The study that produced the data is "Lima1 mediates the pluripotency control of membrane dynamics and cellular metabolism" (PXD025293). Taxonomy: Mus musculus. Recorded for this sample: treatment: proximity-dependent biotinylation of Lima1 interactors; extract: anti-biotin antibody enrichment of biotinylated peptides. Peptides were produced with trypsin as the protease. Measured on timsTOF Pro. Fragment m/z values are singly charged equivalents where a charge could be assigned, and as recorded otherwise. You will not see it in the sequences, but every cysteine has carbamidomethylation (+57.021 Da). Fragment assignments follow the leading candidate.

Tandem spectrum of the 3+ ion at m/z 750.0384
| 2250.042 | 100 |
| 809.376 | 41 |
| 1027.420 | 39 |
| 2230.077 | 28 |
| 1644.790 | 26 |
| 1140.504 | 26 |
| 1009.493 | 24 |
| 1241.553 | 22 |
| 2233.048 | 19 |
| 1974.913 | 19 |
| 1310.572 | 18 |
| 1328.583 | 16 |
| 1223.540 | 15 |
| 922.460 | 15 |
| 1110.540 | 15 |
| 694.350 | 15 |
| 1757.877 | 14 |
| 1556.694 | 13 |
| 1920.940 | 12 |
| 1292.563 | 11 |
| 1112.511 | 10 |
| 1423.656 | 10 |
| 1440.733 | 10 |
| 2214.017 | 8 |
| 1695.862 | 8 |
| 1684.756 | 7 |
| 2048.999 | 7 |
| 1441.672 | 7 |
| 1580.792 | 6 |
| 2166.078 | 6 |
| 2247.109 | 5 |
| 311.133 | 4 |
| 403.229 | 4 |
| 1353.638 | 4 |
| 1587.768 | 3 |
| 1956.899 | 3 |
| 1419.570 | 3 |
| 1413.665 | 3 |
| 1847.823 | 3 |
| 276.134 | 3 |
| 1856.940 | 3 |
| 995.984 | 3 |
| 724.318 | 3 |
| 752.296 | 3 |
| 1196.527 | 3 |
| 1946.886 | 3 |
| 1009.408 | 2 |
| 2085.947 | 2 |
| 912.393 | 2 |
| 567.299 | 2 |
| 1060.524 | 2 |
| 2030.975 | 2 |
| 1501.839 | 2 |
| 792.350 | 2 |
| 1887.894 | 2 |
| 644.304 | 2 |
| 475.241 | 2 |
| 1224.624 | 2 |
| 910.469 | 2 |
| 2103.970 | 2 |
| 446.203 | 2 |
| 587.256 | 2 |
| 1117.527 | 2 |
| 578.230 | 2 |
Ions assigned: 475.241 is y3 +HYR, 1440.733 is y12, 1587.768 is y13 +M(+15.99), 1644.790 is y14 +G, 1757.877 is y15 +L, 1920.940 is y16 +Y, 2048.999 is y17 +Q, 1060.524 is y18^2 +A, 1580.792 is y14-CH4SO, 1856.940 is y16-CH4SO, 2030.975 is y17-H2O, 311.133 is b3-NH3, 644.304 is b6-NH3
Match: QAQYLGM(+15.99)PINGPFKPDHYR - 0.90
Mods: oxidation on M7 | Calculated monoisotopic mass: 2247.0895 Da | Mass error: +1.7 ppm | Cleavages seen: 8 of 18 | Observed mass: 2247.093 Da | Order taken from the database: P8-D16, H17-R19